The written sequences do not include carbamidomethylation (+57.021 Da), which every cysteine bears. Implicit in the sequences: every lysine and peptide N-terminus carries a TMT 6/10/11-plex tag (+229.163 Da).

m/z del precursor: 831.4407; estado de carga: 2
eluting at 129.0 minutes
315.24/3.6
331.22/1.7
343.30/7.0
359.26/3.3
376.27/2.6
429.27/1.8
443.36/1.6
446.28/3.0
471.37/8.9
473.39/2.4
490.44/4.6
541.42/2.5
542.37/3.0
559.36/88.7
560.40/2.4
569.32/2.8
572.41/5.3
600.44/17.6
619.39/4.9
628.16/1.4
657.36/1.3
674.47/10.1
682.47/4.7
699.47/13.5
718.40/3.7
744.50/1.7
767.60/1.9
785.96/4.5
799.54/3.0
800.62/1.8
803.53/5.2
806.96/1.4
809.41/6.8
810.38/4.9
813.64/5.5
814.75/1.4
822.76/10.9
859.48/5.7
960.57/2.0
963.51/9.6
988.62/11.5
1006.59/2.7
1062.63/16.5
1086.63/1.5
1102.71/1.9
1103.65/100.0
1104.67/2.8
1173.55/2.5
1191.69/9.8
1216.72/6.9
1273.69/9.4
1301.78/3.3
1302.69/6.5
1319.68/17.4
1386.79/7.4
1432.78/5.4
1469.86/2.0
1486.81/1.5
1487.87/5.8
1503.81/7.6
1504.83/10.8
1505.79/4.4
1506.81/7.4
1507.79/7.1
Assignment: LQEVCEDLGITR (confidence 99%)
Modified residues: only the fixed ones
Molecular formula: C67[13C]4H121N18[15N]O24S
Calculated mass: 1660.8657 Da
Precursor error: +0.7 ppm
Explained intensity: 79%
Cleavages seen: 11 of 11
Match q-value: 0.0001
Identified fragments: a1 at 315.24, b1 at 343.30, y4-17 at 429.27, a2 at 443.36, y4 at 446.28, b2 at 471.37, y5-18 at 541.42, y5-17 at 542.37, y5 at 559.36, y5 iso1 at 560.40, a3 at 572.41, b3 at 600.44, y6 at 674.47, b4-17 at 682.47, b4 at 699.47, y7 at 803.53, prec-18^2 at 822.76, b5 at 859.48, a6 at 960.57, y8 at 963.51, b6 at 988.62, y9 at 1062.63, b7 at 1103.65, b7 iso1 at 1104.67, y10-18 at 1173.55, y10 at 1191.69, b8 at 1216.72, b9 at 1273.69, y11-18 at 1301.78, y11-17 at 1302.69, y11 at 1319.68, b10 at 1386.79, b11-18 at 1469.86, b11 at 1487.87

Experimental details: Sampled organism(s): Homo sapiens. Sample conditions: run type: fraction series; strain: Jurkat; material: cells; health: T-cell acute lymphoblastic leukemia cell line; time: 4 hours; tmt channels: vehicle (DMSO) x3, ALV1 1 µM, ALV2 1 µM; fraction: 19. Protein cleavage by trypsin. Acquisition: CID on Orbitrap Fusion Lumos. Fragment tolerance: 0.5 m/z.